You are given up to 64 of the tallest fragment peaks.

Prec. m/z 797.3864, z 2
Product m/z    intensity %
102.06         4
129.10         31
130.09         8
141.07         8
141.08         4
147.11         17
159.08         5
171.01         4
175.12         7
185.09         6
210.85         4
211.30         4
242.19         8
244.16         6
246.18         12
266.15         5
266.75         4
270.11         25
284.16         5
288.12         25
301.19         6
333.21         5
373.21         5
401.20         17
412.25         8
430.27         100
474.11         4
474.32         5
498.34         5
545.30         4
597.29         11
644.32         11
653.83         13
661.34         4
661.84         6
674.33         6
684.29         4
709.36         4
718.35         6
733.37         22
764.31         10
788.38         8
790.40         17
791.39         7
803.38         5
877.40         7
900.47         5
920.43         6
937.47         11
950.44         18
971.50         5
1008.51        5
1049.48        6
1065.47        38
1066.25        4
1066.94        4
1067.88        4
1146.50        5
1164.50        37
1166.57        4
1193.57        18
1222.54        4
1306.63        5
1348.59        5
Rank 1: ASELKDFEEDPSVK [firm]
PTMs: none
Molecular formula: C69H108N16O27
Calculated mass: 1592.7570 Da
Error: +0.8 ppm
Backbone bonds with an ion: 12 of 13
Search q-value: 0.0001
Measured neutral mass: 1592.758 Da
Assignments:
* 430.27 = y4+
* 1065.47 = y9+
* 1164.50 = b10+
* 129.10 = y1-H2O+
* 270.11 = b3-H2O+
* 288.12 = b3+
* 1193.57 = y10+
* 950.44 = y8+
* 401.20 = b4+
* 147.11 = y1+
* 653.83 = y11++
* 246.18 = y2+
* 597.29 = y10++
* 644.32 = b6+
* 412.25 = y4-H2O+
* 788.38 = precursor-H2O++
* 130.09 = y1-NH3+
* 242.19 = internal LK
* 141.07 = b2-H2O+
* 791.39 = b7+
* 1049.48 = b9+
* 185.09 = internal PS
* 718.35 = y12++
* 674.33 = y6+
* 920.43 = b8+
* 159.08 = b2+
* 1348.59 = b12+
* 266.15 = internal PSV-H2O
* 803.38 = y7+
* 284.16 = internal PSV
* 333.21 = y3+
* 373.21 = a4+
* 1146.50 = b10-H2O+
* 102.06 = imm(E)
* 545.30 = y5+

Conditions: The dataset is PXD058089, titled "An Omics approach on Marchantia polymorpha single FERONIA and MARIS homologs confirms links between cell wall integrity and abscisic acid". Source species: Marchantia polymorpha. Conditions of this sample: run type: fraction series; material: thallus with rhizoids; pooled conditions: Tak-1, Tak-2, Mpfer-1, Mpmri-1; extract: strong cation exchange fractionation; fraction: SCX fraction 6. Protein digestion was performed with trypsin. Spectra were recorded on Q Exactive Plus using HCD fragmentation.